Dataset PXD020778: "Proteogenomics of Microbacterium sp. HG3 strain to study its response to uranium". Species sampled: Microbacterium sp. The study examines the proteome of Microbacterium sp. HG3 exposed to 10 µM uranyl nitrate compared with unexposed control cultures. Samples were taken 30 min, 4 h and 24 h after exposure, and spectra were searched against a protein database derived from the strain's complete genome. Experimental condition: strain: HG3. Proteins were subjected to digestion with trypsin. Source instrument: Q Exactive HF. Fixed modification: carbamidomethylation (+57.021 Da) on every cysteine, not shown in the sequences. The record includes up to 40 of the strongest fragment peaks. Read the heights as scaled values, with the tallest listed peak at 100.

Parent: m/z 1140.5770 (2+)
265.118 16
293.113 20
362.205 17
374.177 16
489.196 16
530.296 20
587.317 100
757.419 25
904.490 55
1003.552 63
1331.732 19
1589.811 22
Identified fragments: 362.205 is y4 | 530.296 is y6 +PA | 587.317 is y7 +G | 757.419 is y9 +GI | 904.490 is y10 +F | 1003.552 is y11 +V | 1331.732 is y14 +NTI | 1589.811 is y16 +EE | 293.113 is b2 +EY | 374.177 is b3-H2O | 489.196 is b4-H2O | 265.118 is a2
Plausible peptides:
#1 EYVDAIEENTIVFGIGPAGTGK - 0.90
Elemental formula: C102H158N24O35
Calculated monoisotopic mass: 2279.1321 Da
Explained intensity: 100%
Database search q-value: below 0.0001